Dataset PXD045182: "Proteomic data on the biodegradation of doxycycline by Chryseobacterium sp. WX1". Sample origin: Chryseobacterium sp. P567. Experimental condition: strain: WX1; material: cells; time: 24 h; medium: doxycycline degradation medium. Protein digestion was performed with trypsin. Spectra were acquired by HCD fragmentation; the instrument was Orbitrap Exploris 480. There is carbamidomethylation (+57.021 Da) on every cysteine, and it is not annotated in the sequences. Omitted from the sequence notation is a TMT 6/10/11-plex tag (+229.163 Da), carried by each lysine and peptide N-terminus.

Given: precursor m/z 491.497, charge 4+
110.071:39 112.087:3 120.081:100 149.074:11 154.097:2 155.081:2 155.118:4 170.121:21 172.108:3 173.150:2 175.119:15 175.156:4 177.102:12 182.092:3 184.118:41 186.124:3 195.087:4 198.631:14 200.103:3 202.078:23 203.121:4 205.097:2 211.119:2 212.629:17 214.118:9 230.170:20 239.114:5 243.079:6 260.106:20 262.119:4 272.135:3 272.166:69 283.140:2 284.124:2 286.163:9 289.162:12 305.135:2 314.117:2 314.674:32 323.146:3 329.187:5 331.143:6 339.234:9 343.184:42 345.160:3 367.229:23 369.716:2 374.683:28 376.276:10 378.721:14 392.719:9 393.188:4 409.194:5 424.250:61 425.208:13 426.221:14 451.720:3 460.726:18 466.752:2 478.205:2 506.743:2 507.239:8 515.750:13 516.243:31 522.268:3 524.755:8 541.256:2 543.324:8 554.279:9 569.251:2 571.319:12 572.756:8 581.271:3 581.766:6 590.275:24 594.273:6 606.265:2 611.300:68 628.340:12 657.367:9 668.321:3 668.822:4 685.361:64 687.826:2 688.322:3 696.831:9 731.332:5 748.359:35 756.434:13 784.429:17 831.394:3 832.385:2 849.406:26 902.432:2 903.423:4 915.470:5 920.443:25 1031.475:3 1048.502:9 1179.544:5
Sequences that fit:
#1 HGFGGVMQATHGQHNR (0.99)
Theoretical neutral mass: 1961.9594 Da
Share of listed intensity explained: 81%
Cleavages seen: 15 of 15
Observed mass: 1961.959 Da
Identified fragments: 175.119 y1, 289.162 y2, 426.221 y3, 554.279 y4, 611.300 y5, 748.359 y6, 374.683 y6++, 849.406 y7, 425.208 y7++, 920.443 y8, 460.726 y8++, 1048.502 y9, 524.755 y9++, 1179.544 y10, 590.275 y10++, 668.321 y12++, 696.831 y13++, 367.229 b1, 184.118 b1++, 424.250 b2, 212.629 b2++, 571.319 b3, 286.163 b3++, 628.340 b4, 314.674 b4++, 685.361 b5, 343.184 b5++, 784.429 b6, 392.719 b6++, 915.470 b7, 522.268 b8++, 272.135 y2-NH3, 409.194 y3-NH3, 594.273 y5-NH3, 731.332 y6-NH3, 831.394 y7-H2O, 832.385 y7-NH3, 902.432 y8-H2O, 903.423 y8-NH3, 451.720 y8-H2O++, 1031.475 y9-NH3, 515.750 y9-H2O++, 516.243 y9-NH3++, 581.271 y10-H2O++, 581.766 y10-NH3++, 687.826 y13-H2O++, 688.322 y13-NH3++, 339.234 a1, 543.324 a3, 657.367 a5, 756.434 a6, 172.108 QA-CO internal, 177.102 GF-CO internal, 195.087 HG internal, 200.103 QA internal, 205.097 GF internal, 211.119 TH-CO internal, 214.118 GGV internal, 239.114 TH internal, 260.106 MQ internal, 262.119 GFG internal, 323.146 HGQ internal, 331.143 MQA internal, 345.160 GGVM internal, 110.071 imm H, 112.087 imm R-NH3, 120.081 imm F, 230.170 cleaved tag, 668.822 y12++ M+1